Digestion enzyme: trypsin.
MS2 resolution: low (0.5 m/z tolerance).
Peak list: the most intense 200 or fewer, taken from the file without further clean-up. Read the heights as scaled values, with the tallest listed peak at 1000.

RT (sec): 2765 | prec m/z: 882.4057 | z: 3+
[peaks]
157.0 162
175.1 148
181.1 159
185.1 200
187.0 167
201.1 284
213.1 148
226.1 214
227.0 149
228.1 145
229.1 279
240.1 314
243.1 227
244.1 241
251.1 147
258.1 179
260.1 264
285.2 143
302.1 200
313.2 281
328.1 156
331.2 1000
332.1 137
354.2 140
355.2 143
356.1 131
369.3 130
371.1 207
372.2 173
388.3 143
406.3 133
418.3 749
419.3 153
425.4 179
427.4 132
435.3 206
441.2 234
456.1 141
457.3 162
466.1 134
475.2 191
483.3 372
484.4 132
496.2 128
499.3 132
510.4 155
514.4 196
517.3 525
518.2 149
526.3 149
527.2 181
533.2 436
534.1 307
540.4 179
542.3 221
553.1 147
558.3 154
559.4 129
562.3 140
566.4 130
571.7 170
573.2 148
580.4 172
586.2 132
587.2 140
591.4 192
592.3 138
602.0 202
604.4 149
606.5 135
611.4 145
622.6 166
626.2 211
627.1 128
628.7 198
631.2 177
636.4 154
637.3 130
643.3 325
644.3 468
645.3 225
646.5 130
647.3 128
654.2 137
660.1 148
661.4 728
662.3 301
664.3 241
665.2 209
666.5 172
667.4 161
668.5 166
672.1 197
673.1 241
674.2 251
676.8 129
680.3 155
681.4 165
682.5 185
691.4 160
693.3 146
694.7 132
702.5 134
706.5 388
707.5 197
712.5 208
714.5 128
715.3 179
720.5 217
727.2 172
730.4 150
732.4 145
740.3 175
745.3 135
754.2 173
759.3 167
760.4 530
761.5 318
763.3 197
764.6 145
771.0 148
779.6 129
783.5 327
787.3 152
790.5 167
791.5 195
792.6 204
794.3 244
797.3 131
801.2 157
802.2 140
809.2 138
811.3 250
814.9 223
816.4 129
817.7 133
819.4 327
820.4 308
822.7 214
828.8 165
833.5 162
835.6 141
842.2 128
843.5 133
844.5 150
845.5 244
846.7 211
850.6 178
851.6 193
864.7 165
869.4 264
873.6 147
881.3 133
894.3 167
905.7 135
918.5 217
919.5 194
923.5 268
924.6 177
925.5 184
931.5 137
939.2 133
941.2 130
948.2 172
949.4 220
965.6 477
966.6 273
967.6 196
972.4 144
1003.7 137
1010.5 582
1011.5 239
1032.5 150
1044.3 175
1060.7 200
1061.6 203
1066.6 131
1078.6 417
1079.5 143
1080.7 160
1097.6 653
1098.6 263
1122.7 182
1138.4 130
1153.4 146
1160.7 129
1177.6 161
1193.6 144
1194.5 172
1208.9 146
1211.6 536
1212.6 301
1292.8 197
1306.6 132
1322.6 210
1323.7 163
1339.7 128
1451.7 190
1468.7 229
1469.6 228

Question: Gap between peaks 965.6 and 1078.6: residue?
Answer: Gap of 113.0 observed, consistent with residue mass 113.1 for leucine or isoleucine (L/I).

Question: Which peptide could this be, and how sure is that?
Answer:
  MQKEFGEDLVEQNSSYVQDSPSK (prob. 0.99)

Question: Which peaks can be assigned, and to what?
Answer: b2-NH3 at 243.1 | b2 at 260.1 | y3-H2O at 313.2 | y3 at 331.2 | b3 at 388.3 | y4 at 418.3 | y4 13C at 419.3 | b8²⁺ at 483.3 | b4-H2O at 499.3 | b4 at 517.3 | b4 13C at 518.2 | y5 at 533.2 | y11²⁺ at 606.5 | y6 at 661.4 | y6 13C at 662.3 | b5 at 664.3 | y7 at 760.4 | y7 13C at 761.5 | y8 at 923.5 | y8 13C at 924.6 | b8 at 965.6 | b8 13C at 966.6 | y9 at 1010.5 | y9 13C at 1011.5 | b9 at 1078.6 | y10 at 1097.6 | y10 13C at 1098.6 | b10 at 1177.6 | y21²⁺ or y11-H2O at 1193.6 | y11 at 1211.6 | y11 13C at 1212.6 | b11 at 1306.6 | y12 at 1339.7 | y13 at 1468.7 | y13 13C at 1469.6

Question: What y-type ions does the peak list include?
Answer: y3, y4, y5, y6, y7, y8, y9, y10, y11, y12 and y13.